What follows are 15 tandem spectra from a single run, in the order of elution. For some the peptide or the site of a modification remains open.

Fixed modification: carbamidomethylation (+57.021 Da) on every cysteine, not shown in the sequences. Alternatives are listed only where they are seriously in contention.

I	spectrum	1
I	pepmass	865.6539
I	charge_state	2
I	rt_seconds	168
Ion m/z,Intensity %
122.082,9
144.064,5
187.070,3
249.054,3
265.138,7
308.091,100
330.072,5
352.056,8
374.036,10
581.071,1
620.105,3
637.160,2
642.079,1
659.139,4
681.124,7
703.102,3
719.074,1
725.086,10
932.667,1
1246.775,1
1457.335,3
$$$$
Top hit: none found
Neutral mass: 1729.293 Da

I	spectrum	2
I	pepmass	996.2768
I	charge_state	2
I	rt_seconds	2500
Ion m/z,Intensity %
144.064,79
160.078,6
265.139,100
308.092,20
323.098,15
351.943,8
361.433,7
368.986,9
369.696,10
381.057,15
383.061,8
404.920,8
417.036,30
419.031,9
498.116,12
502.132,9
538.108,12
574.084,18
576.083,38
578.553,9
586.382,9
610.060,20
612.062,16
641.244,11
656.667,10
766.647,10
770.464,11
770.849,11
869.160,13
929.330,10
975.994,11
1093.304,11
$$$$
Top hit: no peptide assigned
Neutral mass: 1990.539 Da

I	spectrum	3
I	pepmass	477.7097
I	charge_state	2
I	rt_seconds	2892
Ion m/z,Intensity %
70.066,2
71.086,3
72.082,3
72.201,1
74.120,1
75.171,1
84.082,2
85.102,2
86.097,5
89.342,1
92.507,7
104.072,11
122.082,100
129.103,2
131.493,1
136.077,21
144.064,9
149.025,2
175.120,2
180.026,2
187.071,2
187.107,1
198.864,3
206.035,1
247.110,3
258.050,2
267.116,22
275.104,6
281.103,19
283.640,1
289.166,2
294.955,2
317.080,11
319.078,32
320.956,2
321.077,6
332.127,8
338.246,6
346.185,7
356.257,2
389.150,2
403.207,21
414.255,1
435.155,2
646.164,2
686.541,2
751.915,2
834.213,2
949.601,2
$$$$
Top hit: no confident match
Neutral mass: 953.405 Da

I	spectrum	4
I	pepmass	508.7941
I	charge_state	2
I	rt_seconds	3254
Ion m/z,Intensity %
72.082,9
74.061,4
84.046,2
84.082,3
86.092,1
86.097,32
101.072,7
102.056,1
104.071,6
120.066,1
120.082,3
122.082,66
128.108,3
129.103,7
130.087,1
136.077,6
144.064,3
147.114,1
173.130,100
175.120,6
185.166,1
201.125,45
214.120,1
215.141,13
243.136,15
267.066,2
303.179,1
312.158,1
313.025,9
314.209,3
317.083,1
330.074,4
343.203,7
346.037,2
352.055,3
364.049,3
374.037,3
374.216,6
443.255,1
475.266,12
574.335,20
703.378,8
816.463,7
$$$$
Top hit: TVIEVTAQR (secure, 98%)
Modifications: none | Calculated mass: 1015.5662 Da | Neutral mass: 1015.574 Da | Order taken from the database: T1-V2
Ion assignments: 173.130 = a2 | 201.125 = b2 | 86.097 = imm. L/I | 574.335 = y5 | 243.136 = internal-IE | 215.141 = internal-IE-28 | 475.266 = y4 | 72.082 = imm. V | 703.378 = y6 | 816.463 = y7 | 101.072 = imm. Q | 175.120 = y1 | 374.216 = y3 | 74.061 = a1 | 314.209 = b3 | 84.046 = imm. E-18 | 102.056 = imm. E | 303.179 = y2 | 443.255 = b4

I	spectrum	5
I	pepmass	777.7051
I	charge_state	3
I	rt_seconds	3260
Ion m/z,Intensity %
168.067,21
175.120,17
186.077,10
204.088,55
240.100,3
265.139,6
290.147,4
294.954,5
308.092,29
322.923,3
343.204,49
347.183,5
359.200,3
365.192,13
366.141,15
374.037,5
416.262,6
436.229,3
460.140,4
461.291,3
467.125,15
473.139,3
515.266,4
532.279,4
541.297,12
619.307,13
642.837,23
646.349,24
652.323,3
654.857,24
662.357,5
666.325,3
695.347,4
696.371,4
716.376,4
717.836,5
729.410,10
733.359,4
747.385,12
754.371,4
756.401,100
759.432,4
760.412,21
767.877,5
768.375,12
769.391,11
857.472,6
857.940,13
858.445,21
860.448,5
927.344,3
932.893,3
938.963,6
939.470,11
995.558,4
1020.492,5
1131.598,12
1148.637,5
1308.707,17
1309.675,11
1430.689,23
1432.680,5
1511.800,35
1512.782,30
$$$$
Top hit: no confident match
Neutral mass: 2330.093 Da

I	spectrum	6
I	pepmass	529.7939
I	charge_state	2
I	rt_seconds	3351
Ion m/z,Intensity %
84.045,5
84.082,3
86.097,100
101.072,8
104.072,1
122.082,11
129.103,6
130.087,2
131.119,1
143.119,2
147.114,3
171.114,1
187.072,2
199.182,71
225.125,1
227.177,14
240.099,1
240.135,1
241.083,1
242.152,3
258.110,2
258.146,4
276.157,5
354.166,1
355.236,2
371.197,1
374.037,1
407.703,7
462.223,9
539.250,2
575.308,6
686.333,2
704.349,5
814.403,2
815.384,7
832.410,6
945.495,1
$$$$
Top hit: IIQQTWNR (uncertain, 50%)
Neutral mass: 1057.573 Da
Ion assignments: 86.097 = imm. L/I | 199.182 = a2 | 227.177 = b2 | 101.072 = imm. Q | 815.384 = y6-17 | 407.703 = y6-18^2 | 832.410 = y6 | 704.349 = y5 | 84.045 = imm. Q-17 | 242.152 = internal-IQ | 355.236 = b3 | 814.403 = y6-18 | 945.495 = y7

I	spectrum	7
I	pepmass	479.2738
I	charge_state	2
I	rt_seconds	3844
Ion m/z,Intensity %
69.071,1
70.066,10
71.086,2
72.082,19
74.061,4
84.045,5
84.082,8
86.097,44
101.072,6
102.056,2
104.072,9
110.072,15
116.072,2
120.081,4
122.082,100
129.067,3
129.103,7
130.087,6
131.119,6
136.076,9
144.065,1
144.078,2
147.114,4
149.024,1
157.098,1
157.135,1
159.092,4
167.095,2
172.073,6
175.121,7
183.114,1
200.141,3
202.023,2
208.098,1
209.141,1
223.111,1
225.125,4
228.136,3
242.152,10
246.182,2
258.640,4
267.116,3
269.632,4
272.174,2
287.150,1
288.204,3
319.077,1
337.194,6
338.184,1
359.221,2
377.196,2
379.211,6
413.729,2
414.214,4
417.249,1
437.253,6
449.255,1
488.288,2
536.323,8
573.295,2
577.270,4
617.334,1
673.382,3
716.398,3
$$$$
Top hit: IQVEAELR (favoured, 80%)
Neutral mass: 956.533 Da
Ion assignments: 86.097 = imm. L/I | 72.082 = imm. V | 242.152 = b2 | 175.121 = y1 | 101.072 = imm. Q | 84.045 = imm. E-18 | 225.125 = b2-17 | 414.214 = y7-17^2 | 716.398 = y6 | 288.204 = y2 | 413.729 = y7-18^2 | 488.288 = y4 | 102.056 = imm. E | 617.334 = y5 | 417.249 = y3

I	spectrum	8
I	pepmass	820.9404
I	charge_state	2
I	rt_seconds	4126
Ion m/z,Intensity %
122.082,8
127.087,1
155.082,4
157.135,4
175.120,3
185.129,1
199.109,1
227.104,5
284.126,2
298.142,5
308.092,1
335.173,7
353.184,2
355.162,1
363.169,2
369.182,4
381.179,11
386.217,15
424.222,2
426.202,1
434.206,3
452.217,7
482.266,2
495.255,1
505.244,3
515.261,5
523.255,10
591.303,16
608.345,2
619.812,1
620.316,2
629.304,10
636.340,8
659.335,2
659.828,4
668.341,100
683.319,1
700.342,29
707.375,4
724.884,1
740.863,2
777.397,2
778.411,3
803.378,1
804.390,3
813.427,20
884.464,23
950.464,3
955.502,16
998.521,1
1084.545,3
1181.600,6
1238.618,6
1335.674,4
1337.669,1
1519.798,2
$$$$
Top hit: unidentified
Neutral mass: 1639.866 Da

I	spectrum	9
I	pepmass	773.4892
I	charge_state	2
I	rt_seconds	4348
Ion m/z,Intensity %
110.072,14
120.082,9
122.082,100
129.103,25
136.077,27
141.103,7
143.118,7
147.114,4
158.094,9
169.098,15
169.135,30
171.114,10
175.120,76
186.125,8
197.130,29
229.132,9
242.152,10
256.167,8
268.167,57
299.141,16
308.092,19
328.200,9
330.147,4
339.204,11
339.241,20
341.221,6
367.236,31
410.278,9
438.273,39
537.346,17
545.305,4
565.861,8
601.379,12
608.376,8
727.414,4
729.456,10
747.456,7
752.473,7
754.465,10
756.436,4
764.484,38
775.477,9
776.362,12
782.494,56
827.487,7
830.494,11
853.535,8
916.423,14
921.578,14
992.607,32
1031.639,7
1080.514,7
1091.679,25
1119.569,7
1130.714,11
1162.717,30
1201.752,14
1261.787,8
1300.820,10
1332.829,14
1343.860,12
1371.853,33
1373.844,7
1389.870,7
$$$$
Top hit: no peptide assigned
Neutral mass: 1544.964 Da

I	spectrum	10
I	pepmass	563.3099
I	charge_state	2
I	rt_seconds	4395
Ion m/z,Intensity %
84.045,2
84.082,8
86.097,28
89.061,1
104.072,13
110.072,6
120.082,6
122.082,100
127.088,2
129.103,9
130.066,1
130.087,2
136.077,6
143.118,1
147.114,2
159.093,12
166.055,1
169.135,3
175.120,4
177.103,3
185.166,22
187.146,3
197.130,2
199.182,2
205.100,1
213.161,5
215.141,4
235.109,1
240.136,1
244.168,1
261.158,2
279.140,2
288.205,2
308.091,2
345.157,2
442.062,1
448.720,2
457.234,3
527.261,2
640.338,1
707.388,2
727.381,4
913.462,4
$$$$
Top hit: no peptide assigned
Neutral mass: 1124.605 Da

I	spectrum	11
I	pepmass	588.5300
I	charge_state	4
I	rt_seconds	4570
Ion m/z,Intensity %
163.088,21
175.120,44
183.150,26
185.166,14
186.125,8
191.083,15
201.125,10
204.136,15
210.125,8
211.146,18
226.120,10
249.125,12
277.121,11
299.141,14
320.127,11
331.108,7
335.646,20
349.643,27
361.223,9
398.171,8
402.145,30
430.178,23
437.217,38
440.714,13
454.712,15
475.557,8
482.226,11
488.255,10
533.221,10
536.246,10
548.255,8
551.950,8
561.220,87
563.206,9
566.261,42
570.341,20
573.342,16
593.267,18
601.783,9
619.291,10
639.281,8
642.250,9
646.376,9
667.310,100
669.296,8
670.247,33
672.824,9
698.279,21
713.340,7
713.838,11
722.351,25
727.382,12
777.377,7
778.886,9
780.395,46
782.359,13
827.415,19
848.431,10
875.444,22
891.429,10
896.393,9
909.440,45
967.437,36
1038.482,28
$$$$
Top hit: no confident match
Neutral mass: 2350.091 Da

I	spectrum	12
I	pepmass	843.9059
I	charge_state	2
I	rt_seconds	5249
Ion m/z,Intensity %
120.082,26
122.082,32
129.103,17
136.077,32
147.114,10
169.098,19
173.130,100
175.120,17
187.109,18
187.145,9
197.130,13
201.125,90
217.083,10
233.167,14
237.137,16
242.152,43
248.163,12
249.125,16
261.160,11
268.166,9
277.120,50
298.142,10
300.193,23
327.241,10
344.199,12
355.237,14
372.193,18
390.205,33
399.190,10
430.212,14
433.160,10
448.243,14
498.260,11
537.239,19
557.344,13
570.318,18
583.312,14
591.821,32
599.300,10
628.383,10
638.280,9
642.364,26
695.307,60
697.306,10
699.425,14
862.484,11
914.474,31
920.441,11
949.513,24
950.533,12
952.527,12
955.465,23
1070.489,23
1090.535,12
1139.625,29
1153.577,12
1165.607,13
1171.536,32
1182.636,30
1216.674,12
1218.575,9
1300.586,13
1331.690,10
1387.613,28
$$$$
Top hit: unassigned
Neutral mass: 1685.797 Da

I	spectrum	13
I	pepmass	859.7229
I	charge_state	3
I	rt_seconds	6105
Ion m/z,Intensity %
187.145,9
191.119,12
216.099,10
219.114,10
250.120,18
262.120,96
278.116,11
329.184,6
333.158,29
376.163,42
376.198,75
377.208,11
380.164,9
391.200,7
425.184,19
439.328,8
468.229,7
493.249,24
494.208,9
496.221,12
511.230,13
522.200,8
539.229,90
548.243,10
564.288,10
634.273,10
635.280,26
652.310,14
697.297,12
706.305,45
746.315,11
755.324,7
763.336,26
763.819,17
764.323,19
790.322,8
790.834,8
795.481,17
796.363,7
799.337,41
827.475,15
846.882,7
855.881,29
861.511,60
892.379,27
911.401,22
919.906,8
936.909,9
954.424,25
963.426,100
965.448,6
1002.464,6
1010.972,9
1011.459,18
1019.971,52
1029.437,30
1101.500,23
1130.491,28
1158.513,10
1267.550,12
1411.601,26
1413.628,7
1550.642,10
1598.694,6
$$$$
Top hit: no reliable match
Neutral mass: 2576.147 Da

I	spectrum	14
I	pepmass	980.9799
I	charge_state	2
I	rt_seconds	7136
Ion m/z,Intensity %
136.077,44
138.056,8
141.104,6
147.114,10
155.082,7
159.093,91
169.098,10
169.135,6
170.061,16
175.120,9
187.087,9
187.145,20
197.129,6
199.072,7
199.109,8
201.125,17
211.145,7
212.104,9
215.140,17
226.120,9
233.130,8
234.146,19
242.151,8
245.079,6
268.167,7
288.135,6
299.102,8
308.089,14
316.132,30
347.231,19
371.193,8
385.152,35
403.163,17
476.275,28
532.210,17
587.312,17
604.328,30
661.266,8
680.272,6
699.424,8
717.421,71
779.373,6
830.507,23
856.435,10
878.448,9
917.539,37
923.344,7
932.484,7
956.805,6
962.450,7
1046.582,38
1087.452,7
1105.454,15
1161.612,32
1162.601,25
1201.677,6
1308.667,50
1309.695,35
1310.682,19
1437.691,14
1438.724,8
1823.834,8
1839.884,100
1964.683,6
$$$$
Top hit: unknown
Neutral mass: 1959.945 Da

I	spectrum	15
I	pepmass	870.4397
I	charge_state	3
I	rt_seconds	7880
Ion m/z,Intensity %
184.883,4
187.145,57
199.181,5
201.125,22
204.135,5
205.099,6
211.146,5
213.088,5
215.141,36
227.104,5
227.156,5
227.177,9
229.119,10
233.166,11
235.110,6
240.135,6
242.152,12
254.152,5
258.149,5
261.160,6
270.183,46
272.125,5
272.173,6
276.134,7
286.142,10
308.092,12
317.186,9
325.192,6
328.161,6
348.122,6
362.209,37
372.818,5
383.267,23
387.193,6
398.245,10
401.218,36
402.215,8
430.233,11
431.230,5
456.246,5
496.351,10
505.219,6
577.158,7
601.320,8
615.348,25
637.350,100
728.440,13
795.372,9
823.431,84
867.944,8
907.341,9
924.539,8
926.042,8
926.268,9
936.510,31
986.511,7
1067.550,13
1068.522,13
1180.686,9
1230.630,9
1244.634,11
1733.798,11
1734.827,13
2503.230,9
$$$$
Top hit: TLFLSGEKPGFSDYMIWPFFAR (probable, 90%)
Modifications: none | Calculated mass: 2608.2825 Da | Neutral mass: 2608.297 Da | Order taken from the database: T1-L2, L4-K8, P9-D13, P18-R22
Ion assignments: 637.350 = y5 | 823.431 = y6 | 187.145 = a2 | 362.209 = b3 | 215.141 = b2 | 936.510 = y7 | 201.125 = internal-LS | 1067.550 = y8 | 1733.798 = y14 | 233.166 = internal-LF-28 | 430.233 = b8-17^2 | 1230.630 = y9 | 261.160 = internal-LF | 235.110 = internal-FS | 387.193 = internal-LSGE | 205.099 = internal-GF

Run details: Species listed for the study: Ixodes scapularis and Oryctolagus cuniculus. Cleaved with trypsin. Measurements were performed with Q Exactive HF as the instrument.